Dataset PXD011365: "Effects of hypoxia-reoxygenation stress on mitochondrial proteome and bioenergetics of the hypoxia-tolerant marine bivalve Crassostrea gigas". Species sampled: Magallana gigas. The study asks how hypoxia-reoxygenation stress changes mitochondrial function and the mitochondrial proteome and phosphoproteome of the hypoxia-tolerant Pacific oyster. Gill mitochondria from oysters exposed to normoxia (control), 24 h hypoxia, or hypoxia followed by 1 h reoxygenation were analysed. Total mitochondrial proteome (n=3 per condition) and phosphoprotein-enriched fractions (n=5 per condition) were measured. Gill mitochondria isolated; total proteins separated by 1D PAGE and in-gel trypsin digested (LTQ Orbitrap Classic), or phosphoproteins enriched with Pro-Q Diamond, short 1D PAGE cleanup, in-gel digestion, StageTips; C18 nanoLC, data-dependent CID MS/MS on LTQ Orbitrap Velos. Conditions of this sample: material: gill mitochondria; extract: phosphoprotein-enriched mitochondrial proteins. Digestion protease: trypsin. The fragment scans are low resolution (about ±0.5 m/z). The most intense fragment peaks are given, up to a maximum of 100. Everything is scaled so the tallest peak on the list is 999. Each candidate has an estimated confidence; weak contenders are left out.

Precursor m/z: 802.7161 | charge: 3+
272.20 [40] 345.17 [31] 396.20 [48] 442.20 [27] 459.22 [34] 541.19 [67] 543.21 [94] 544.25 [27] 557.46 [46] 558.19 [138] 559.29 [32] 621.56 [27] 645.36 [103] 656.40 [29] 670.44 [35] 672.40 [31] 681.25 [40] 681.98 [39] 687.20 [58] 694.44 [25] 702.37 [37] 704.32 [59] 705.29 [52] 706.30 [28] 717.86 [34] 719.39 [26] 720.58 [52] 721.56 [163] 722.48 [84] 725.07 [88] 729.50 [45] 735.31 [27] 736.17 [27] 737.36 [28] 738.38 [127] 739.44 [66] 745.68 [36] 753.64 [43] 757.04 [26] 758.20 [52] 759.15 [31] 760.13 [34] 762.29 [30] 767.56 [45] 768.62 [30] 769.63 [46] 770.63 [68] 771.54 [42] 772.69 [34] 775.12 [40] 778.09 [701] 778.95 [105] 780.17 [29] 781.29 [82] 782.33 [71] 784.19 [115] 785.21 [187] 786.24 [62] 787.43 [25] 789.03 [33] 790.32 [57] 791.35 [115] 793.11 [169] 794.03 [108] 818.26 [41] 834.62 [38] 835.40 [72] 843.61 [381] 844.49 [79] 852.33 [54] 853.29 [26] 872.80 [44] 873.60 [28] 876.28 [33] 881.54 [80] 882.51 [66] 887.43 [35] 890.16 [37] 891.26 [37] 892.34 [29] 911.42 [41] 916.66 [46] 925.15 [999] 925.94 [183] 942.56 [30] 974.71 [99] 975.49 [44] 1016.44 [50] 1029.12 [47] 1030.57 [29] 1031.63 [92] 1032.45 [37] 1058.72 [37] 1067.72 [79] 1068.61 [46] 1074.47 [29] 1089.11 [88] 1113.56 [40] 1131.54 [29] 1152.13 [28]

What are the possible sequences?
1. NDDNVYMPTDKPSGNINATIAR (99%)

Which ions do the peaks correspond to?
345.17 b3
459.22 b4
558.19 b5
559.29 b5 13C
645.36 y6
778.09 y15++
843.61 y16++
852.33 b7
853.29 b7 13C
881.54 b16++
925.15 y17++
974.71 y18++
1031.63 y19++
1089.11 y20++
1113.56 y11

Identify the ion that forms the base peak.
m/z 925.15 is y17++: the last 17 residues (YMPTDKPSGNINATIAR), charge 2+.

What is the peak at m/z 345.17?
You are looking at b3 at m/z 345.17, which corresponds to the first 3 residues (NDD), charge 1+.

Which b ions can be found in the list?
b3, b4, b5, b7 and b16.

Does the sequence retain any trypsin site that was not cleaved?
No missed sites.